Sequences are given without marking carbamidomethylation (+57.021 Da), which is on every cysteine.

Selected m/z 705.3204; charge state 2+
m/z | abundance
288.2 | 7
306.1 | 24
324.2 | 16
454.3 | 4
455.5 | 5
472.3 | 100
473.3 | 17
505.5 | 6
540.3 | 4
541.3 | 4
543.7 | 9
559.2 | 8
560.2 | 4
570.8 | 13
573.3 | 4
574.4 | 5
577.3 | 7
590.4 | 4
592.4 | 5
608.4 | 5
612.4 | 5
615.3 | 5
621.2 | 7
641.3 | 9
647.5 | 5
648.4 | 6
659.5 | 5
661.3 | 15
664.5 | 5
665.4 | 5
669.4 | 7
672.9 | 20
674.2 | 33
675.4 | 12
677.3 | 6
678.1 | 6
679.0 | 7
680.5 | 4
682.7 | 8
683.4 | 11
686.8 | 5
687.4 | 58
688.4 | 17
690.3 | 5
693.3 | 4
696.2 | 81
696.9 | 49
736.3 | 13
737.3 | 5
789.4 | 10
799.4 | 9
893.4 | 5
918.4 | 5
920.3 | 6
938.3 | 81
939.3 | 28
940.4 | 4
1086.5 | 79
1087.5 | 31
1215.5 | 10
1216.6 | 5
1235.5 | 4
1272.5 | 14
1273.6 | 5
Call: GHEPAEDSDPLSR - 99%
PTMs: none; Chemical formula: C57H88N18O24; Mass error: +3.1 ppm; Matched intensity: 59%; Bonds covered: 7 of 12; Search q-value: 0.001
Labelled peaks:
306.1 b3-H2O
324.2 b3
454.3 y4-H2O
472.3 y4
473.3 y4 isotope
543.7 y10²⁺
608.4 y11²⁺
621.2 b6
674.2 y6
696.2 precursor-H2O²⁺
736.3 b7
737.3 b7 isotope
789.4 y7
918.4 y8
920.3 b9-H2O
938.3 b9
939.3 b9 isotope
1086.5 y10
1087.5 y10 isotope
1215.5 y11
1216.6 y11 isotope
1235.5 b12

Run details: Experimental condition: run type: standard; material: synthetic tryptic peptide pool. Instrument = Orbitrap Fusion ETD; fragmentation = CID. Fragments were measured at unit resolution, so match them within 0.5 m/z. Origin: chemical peptide synthesis.